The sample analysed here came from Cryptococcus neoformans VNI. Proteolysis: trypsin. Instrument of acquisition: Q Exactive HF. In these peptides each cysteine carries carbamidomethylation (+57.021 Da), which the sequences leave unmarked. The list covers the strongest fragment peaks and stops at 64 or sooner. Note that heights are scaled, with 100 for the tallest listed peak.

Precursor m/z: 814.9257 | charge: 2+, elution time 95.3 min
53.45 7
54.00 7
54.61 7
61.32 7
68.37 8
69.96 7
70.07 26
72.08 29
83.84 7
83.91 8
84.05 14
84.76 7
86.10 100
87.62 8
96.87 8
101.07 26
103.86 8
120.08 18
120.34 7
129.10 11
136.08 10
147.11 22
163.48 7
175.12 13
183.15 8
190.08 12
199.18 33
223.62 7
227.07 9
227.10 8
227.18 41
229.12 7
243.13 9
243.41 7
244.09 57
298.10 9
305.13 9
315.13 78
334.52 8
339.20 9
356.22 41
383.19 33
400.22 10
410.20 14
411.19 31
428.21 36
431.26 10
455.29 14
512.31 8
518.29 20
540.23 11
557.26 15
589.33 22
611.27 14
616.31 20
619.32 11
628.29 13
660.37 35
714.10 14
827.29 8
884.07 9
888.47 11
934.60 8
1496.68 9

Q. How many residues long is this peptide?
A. 16 amino acid residues.

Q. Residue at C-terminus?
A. Lysine, written K.

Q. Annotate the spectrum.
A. 72.08: V immonium, 84.05: E-H2O immonium, 86.10: L/I immonium, 101.07: a1, 129.10: y1-H2O, 147.11: y1, 227.07: b2-NH3, 229.12: int(LD), 243.13: int(IE), 244.09: b2, 298.10: b3-NH3, 315.13: b3, 400.22: a4, 410.20: b4-H2O, 411.19: b4-NH3, 428.21: b4, 431.26: y4, 518.29: y5, 540.23: b5-NH3, 557.26: b5, 589.33: y6, 611.27: b6-NH3, 628.29: b6, 660.37: y7, 888.47: y9

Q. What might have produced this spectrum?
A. QDAIEALDIAASGQVK (99%)

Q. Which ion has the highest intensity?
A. The signal at m/z 86.10 is annotated L/I immonium: the immonium ion of leucine or isoleucine.

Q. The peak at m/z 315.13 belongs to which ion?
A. m/z 315.13 corresponds to b3, i.e. the first 3 residues (QDA), charge 1+.

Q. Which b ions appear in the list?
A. b2, b3, b4, b5 and b6.